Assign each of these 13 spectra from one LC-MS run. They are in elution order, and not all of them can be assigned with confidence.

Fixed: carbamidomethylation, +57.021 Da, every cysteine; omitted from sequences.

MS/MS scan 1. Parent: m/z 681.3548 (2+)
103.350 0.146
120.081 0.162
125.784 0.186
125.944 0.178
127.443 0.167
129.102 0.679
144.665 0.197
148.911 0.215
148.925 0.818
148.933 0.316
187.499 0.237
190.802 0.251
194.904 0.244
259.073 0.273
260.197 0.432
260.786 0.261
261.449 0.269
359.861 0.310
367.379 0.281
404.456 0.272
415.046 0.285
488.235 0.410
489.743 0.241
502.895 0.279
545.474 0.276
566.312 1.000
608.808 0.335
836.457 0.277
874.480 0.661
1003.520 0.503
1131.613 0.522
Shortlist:
* TEKEYKEGHIK | 0.90
PTMs: none
Monoisotopic mass: 1360.6987 Da
Precursor error: -2.7 ppm
Intensity explained: 39%
Annotation: y1-H2O = 129.102, y2 = 260.197, b4 = 488.235, y9²⁺ = 566.312, y7 = 874.480, y8 = 1003.520, y9 = 1131.613

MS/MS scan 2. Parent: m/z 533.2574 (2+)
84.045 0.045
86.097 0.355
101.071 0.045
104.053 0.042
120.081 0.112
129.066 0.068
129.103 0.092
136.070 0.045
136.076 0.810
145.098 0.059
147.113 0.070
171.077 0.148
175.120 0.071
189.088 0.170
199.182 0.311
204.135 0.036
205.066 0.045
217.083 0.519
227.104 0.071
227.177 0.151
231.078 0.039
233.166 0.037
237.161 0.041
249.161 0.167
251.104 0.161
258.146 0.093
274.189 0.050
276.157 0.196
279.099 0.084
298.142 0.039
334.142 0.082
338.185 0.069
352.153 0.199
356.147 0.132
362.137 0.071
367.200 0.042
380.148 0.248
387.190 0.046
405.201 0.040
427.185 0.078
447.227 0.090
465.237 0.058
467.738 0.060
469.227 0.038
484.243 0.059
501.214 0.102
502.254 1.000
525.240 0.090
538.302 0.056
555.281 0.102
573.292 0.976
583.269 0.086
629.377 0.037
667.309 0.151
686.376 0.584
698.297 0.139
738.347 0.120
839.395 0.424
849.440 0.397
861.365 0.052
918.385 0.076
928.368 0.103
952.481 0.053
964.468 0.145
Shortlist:
* TDYIAPEEK | 0.99
PTMs: none
Monoisotopic mass: 1064.5026 Da
Precursor error: -2.2 ppm
Intensity explained: 67%
Annotation: immonium E-H2O = 84.045, immonium L/I = 86.097, y1-H2O = 129.103, immonium Y = 136.076, y1 = 147.113, a2 = 189.088, b2 = 217.083, int PE = 227.104, int DY-CO = 251.104, y2-H2O = 258.146, y2 = 276.157, int DY = 279.099, int APE = 298.142, a3 = 352.153, int PEE = 356.147, b3-H2O = 362.137, b3 = 380.148, y3-H2O = 387.190, y3 = 405.201, int APEE = 427.185, y4-H2O = 484.243, y4 = 502.254, y5-H2O = 555.281, y5 = 573.292, y6 = 686.376, y7 = 849.440, y8 = 964.468
Apparently also in the isolation window: M(ox)GYDNMYR, charge 2, m/z 533.21; its peaks: y1 = 175.120, b2 = 205.066, y2 = 338.185, y3 = 469.227, y4 = 583.269, y5 = 698.297, y6 = 861.365, y7 = 918.385

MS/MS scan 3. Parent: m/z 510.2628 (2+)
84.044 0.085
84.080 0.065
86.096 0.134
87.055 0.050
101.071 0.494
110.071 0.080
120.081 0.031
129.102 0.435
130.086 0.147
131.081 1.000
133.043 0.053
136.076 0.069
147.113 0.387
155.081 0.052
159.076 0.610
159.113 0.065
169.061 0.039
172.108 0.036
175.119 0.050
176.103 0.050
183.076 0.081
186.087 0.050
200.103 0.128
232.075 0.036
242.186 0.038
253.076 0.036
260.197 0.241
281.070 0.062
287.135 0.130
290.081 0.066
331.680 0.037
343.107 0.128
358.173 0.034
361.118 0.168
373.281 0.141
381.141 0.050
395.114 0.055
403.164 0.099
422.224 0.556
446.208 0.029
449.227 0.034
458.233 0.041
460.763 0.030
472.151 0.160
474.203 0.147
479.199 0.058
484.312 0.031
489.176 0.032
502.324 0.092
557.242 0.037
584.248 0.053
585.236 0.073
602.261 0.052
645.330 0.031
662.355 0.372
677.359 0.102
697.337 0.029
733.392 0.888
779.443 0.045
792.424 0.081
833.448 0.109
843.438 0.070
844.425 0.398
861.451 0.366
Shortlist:
* SAQACEILK | 0.99
PTMs: only the fixed ones
Monoisotopic mass: 1018.5117 Da
Precursor error: -0.7 ppm
Intensity explained: 82%
Annotation: immonium E-H2O = 84.044, immonium K-NH3 = 84.080, immonium L/I = 86.096, immonium Q = 101.071, y1-H2O = 129.102, y1-NH3 = 130.086, a2 = 131.081, immonium C(cam) = 133.043, y1 = 147.113, b2 = 159.076, int AQ-CO = 172.108, int AQ = 200.103, int AC = 232.075, y2-H2O = 242.186, y2 = 260.197, b3 = 287.135, int CE = 290.081, y5²⁺ = 331.680, int ACE-H2O = 343.107, b4 = 358.173, int ACE = 361.118, y3 = 373.281, int CEI = 403.164, y7-H2O²⁺ = 422.224, y8-NH3²⁺ = 458.233, int ACEI = 474.203, y4-H2O = 484.312, int QACE = 489.176, y4 = 502.324, y5-NH3 = 645.330, y5 = 662.355, y6 = 733.392, y7-H2O = 843.438, y7-NH3 = 844.425, y7 = 861.451

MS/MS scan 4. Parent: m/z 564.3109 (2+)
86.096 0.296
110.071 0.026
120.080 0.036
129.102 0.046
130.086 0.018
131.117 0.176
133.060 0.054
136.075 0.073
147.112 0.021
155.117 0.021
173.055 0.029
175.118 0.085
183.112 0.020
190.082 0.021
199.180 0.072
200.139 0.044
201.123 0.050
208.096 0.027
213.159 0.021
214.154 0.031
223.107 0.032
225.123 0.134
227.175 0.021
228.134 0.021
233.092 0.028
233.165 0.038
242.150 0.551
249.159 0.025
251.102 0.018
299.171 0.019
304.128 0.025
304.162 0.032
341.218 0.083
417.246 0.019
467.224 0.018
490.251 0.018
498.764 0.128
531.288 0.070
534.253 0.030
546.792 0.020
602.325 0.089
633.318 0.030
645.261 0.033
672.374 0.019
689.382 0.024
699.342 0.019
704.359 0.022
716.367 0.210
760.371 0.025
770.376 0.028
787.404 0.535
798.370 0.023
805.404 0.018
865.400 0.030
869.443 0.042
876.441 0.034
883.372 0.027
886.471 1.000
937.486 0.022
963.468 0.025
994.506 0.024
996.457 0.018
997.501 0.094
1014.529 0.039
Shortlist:
* IQVANANLER | 0.99
PTMs: none
Monoisotopic mass: 1126.6095 Da
Precursor error: -2.0 ppm
Intensity explained: 72%
Annotation: immonium L/I = 86.096, y1 = 175.118, int QV-CO = 200.139, a2 = 214.154, b2-NH3 = 225.123, int QV = 228.134, b2 = 242.150, int QVA = 299.171, y2 = 304.162, b3 = 341.218, y3 = 417.246, y9-H2O²⁺ = 498.764, y4 = 531.288, y5 = 602.325, y6-NH3 = 699.342, y6 = 716.367, y7-NH3 = 770.376, y7 = 787.404, y8-NH3 = 869.443, y8 = 886.471, y9-NH3 = 997.501, y9 = 1014.529

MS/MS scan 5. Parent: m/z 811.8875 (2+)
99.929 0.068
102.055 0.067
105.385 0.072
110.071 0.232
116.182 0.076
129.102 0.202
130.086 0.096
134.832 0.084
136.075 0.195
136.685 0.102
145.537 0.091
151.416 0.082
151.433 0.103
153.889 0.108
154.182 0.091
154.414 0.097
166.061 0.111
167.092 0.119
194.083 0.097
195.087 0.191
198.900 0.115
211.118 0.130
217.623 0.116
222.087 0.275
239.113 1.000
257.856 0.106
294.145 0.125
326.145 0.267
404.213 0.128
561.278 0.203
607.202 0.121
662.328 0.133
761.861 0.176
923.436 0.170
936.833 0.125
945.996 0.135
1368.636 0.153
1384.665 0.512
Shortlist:
* THSLNFNFTHNYK | 0.90
PTMs: none
Monoisotopic mass: 1621.7637 Da
Precursor error: -2.0 ppm
Intensity explained: 50%
Annotation: immonium H = 110.071, y1-H2O = 129.102, y1-NH3 = 130.086, immonium Y = 136.075, a2 = 211.118, b2 = 239.113, b3 = 326.145, y4 = 561.278, y5 = 662.328, y7 = 923.436, y11 = 1384.665

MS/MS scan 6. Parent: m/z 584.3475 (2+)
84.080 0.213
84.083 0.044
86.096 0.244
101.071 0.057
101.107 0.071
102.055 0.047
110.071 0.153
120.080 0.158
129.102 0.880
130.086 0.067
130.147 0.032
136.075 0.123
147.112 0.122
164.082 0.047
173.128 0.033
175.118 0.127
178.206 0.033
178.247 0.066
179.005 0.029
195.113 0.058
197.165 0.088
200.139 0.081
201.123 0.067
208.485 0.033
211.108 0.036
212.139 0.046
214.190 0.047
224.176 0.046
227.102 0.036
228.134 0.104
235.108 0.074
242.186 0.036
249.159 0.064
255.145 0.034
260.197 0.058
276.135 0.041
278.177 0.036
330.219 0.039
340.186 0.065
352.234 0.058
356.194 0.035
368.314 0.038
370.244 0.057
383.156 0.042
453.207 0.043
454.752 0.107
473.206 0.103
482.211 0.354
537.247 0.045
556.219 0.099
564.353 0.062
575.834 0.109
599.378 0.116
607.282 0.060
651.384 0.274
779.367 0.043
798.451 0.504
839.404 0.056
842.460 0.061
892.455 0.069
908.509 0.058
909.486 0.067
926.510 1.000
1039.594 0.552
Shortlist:
* KIQFSLIYR | 0.99
PTMs: none
Monoisotopic mass: 1166.6812 Da
Precursor error: -0.6 ppm
Intensity explained: 54%
Annotation: immonium K-NH3 = 84.080, immonium L/I = 86.096, immonium Q = 101.071, a1 = 101.107, immonium F = 120.080, immonium Y = 136.075, int SL-CO = 173.128, y1 = 175.118, int SL = 201.123, a2 = 214.190, b2-H2O = 224.176, int FS = 235.108, b2 = 242.186, int QF = 276.135, b3-H2O = 352.234, b3 = 370.244, y7-H2O²⁺ = 454.752, y4 = 564.353, prec-NH3²⁺ = 575.834, y5 = 651.384, y6 = 798.451, y7-NH3 = 909.486, y7 = 926.510, y8 = 1039.594

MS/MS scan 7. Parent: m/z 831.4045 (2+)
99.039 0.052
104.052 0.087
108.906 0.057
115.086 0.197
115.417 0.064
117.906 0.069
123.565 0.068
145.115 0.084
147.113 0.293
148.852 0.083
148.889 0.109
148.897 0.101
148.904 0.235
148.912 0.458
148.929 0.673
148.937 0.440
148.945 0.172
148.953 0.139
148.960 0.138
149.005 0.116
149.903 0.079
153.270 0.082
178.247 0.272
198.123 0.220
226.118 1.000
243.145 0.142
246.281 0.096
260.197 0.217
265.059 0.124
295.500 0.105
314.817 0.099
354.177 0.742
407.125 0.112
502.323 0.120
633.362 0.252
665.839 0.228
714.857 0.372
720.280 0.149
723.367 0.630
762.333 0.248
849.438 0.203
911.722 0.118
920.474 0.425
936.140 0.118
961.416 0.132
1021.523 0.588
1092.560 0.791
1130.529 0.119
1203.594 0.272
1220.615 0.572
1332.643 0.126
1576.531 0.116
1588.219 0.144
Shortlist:
* DTPQQATATDMEILK | 0.99
PTMs: none
Monoisotopic mass: 1660.7978 Da
Precursor error: -2.0 ppm
Intensity explained: 46%
Annotation: immonium M = 104.052, y1 = 147.113, y2 = 260.197, int PQQ = 354.177, y4 = 502.323, y5 = 633.362, y12-H2O²⁺ = 665.839, y13-NH3²⁺ = 714.857, y13²⁺ = 723.367, y7 = 849.438, y8 = 920.474, y9 = 1021.523, y10 = 1092.560, y11-NH3 = 1203.594, y11 = 1220.615

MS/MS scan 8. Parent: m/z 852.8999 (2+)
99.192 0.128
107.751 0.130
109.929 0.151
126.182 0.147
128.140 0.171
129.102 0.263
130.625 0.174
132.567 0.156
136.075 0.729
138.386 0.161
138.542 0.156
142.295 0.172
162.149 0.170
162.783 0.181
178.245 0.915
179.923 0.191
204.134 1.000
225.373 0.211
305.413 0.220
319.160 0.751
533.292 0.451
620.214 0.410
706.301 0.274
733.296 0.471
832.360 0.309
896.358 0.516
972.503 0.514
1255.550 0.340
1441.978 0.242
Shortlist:
* DGYM(ox)HLYLYTIDGK | 0.90
PTMs: oxidation on M4
Monoisotopic mass: 1703.7865 Da
Precursor error: -0.7 ppm
Intensity explained: 59%
Annotation: y1-H2O = 129.102, immonium Y = 136.075, y2 = 204.134, y3 = 319.160, y5 = 533.292, b5 = 620.214, b6 = 733.296, b7-CH4SO = 832.360, b7 = 896.358, y8 = 972.503, b10-H2O = 1255.550

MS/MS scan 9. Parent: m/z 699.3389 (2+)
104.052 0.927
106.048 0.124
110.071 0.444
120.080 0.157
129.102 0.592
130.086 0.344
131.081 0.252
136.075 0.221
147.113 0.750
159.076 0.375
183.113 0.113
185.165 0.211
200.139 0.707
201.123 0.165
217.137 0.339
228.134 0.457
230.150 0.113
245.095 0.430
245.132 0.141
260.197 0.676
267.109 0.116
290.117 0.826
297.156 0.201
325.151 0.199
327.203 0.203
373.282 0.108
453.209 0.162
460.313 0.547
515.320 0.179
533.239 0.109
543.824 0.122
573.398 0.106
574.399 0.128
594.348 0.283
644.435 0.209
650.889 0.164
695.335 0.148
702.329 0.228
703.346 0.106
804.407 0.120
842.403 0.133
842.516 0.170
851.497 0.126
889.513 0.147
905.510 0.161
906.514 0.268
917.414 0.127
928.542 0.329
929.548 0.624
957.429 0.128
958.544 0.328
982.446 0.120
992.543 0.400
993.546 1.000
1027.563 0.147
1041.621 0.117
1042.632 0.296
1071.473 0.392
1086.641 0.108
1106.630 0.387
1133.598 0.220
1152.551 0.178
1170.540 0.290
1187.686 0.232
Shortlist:
* NLVNDFANYAEK | 0.99
PTMs: none
Monoisotopic mass: 1396.6623 Da
Precursor error: +0.7 ppm
Intensity explained: 25%
Annotation: immonium F = 120.080, y1-H2O = 129.102, y1-NH3 = 130.086, immonium Y = 136.075, y1 = 147.113, a2 = 200.139, b2 = 228.134, b3 = 327.203, y6 = 695.335, b6 = 703.346, y7 = 842.403, y8 = 957.429, y9 = 1071.473, y10 = 1170.540
Apparently also in the isolation window: SAMLSNM(ox)AISLIK, charge 2, m/z 697.87; its peaks: b2 = 159.076, y2 = 260.197, b3 = 290.117, y3 = 373.282, y4 = 460.313, y5 = 573.398, y6 = 644.435, y8 = 905.510, y9 = 992.543

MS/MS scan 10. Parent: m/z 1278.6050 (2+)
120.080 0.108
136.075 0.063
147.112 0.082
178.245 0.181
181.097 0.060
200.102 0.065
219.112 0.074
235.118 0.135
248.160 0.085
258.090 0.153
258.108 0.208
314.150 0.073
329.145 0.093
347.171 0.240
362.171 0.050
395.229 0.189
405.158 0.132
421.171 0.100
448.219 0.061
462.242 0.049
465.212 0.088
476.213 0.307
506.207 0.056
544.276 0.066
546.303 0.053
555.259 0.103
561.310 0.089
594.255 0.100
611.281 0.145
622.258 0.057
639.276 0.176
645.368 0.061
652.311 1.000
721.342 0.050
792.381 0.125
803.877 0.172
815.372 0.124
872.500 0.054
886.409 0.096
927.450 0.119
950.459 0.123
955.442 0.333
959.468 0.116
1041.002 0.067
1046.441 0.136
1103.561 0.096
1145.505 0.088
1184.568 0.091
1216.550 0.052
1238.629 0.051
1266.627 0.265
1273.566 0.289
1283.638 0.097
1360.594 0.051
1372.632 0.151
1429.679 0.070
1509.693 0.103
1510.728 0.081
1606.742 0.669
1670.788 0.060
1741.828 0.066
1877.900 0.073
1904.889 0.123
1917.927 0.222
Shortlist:
* FAQEYPTLPHVGAVCAYPCFTK | 0.99
PTMs: only the fixed ones
Monoisotopic mass: 2555.1977 Da
Precursor error: -0.9 ppm
Intensity explained: 77%
Annotation: immonium F = 120.080, immonium Y = 136.075, y1 = 147.112, int AQ = 200.102, b2 = 219.112, int PH = 235.118, y2 = 248.160, int PC = 258.090, int QE = 258.108, int AQE = 329.145, b3 = 347.171, int YPT = 362.171, y3 = 395.229, int PCF = 405.158, int QEY = 421.171, a4 = 448.219, int PHVGA = 462.242, b4 = 476.213, int PCFT = 506.207, int PTLPH = 546.303, y4 = 555.259, int PHVGAV = 561.310, a5 = 611.281, b5 = 639.276, int PTLPHV = 645.368, y5 = 652.311, y14²⁺ = 803.877, y6 = 815.372, y7 = 886.409, b8 = 950.459, y17²⁺ = 959.468, y18²⁺ = 1041.002, y8 = 1046.441, y9 = 1145.505, b10 = 1184.568, y10 = 1216.550, y11 = 1273.566, b11 = 1283.638, y12 = 1372.632, y13 = 1509.693, y14 = 1606.742, b15 = 1670.788, b16 = 1741.828, b17 = 1904.889, y17 = 1917.927

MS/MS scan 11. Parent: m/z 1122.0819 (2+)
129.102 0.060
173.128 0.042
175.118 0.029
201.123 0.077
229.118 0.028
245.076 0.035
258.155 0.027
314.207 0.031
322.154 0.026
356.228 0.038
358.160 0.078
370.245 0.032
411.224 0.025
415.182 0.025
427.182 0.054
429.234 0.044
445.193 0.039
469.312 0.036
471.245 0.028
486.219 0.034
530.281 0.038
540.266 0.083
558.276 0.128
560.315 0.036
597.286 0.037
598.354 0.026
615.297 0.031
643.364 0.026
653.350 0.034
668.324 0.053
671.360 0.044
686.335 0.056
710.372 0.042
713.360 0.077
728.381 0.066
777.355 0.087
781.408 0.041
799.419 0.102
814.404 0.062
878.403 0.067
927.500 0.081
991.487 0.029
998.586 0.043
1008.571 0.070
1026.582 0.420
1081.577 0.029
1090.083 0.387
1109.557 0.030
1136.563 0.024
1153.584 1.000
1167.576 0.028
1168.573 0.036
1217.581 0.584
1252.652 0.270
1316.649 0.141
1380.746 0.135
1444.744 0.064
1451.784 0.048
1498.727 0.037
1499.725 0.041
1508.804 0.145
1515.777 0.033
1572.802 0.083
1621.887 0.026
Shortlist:
* SLIDELGAKVPEITPTQEM(ox)R | 0.99
PTMs: oxidation on M19
Monoisotopic mass: 2242.1515 Da
Precursor error: -1.0 ppm
Intensity explained: 87%
Annotation: a2 = 173.128, y1 = 175.118, b2 = 201.123, int ID = 229.118, int DE = 245.076, y2-CH4SO = 258.155, b3 = 314.207, y2 = 322.154, int GAKV = 356.228, int IDE = 358.160, int LGAK = 370.245, b4-H2O = 411.224, int DELG = 415.182, b4 = 429.234, int LIDE = 471.245, a5 = 530.281, b5-H2O = 540.266, b5 = 558.276, a6 = 643.364, b6-H2O = 653.350, b6 = 671.360, b7-H2O = 710.372, y6-CH4SO = 713.360, b7 = 728.381, y6 = 777.355, b8-H2O = 781.408, b8 = 799.419, y7-CH4SO = 814.404, y7 = 878.403, y8 = 991.487, a10 = 998.586, b10-H2O = 1008.571, b10 = 1026.582, prec-CH4SO²⁺ = 1090.083, y10-CH4SO = 1153.584, y10 = 1217.581, y11-CH4SO = 1252.652, y11 = 1316.649, y12-CH4SO = 1380.746, y12 = 1444.744, y13-CH4SO = 1451.784, y14-CH4SO = 1508.804, y13 = 1515.777, y14 = 1572.802, y15-CH4SO = 1621.887

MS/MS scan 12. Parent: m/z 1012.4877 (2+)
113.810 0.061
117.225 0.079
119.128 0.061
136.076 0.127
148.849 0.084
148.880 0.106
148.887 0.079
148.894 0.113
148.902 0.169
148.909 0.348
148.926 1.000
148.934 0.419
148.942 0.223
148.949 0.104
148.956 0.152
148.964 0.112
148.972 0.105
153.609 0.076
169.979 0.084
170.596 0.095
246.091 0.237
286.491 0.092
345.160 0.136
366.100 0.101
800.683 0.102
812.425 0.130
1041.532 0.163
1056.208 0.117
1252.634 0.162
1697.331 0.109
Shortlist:
* MNVYTVGM(ox)ATQGFANYLK | 0.60
Annotation: immonium Y = 136.076, b2 = 246.091, b3 = 345.160, y7 = 812.425, y9 = 1041.532, y12-CH4SO = 1252.634

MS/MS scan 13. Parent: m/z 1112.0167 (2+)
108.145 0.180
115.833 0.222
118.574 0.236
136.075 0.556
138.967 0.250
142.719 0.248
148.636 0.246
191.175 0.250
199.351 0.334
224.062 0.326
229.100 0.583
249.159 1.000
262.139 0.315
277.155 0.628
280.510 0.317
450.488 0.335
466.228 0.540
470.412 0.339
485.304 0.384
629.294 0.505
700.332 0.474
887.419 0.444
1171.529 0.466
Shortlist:
* IYLPMVGM(ox)MGIDWAYGFDK | 0.40
* IYLPMVGMM(ox)GIDWAYGFDK | 0.25
* IYLPM(ox)VGMMGIDWAYGFDK | 0.25
The fragments leave the site open.
Annotation (best match): immonium Y = 136.075, int PM = 229.100, a2 = 249.159, y2 = 262.139, b2 = 277.155, y4 = 466.228, y5 = 629.294, y6 = 700.332, y10 = 1171.529

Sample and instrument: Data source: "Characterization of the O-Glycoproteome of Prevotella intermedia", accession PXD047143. The sample under study is from Prevotella intermedia ATCC 25611 = DSM 20706. Conditions of this sample: strain: ATCC 25611. The peptides come from proteins digested with trypsin. Acquisition was done on Orbitrap Fusion Lumos.